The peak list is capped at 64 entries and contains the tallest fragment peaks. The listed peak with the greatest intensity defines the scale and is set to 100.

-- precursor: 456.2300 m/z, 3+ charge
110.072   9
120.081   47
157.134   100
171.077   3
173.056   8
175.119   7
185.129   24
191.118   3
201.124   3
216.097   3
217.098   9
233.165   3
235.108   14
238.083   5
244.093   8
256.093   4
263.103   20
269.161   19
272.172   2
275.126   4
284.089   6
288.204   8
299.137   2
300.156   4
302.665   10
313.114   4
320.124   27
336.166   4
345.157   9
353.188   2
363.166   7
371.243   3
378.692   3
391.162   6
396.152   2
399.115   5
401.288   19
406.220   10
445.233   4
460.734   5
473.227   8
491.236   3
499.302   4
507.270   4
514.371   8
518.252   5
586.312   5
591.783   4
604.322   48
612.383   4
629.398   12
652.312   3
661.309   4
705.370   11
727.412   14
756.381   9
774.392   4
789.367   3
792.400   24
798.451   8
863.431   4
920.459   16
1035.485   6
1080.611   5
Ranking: {"AIFDGASTPTHHL": "99%"}
PTMs: none; Precursor mass error: +0.3 ppm; Intensity explained: 71%; Bond coverage: 10 of 12; Measured neutral mass: 1365.668 Da; Stretches of unproven order: A1-I2, H12-L13
Marked peaks: a2 157.134, y5 604.322, immonium F 120.081, FDG internal 320.124, y7 792.400, b2 185.129, FD internal 263.103, y2 269.161, y9 920.459, FD-CO internal 235.108, y6 705.370, y5^2 302.665, y3 406.220, immonium H 110.072, DGA internal 244.093, DG internal 173.056, PTHH internal 473.227, y10 1035.485, FDGA internal 391.162, y9^2 460.734, y10^2 518.252, y5-H2O 586.312, y11^2 591.783, y8 863.431, y4 507.270, HH internal 275.126, TPT internal 300.156, y7-H2O 774.392, PTH internal 336.166, GAS internal 216.097, y6^2 353.188

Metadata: The sample under study is from Homo sapiens. Fragmentation used: HCD.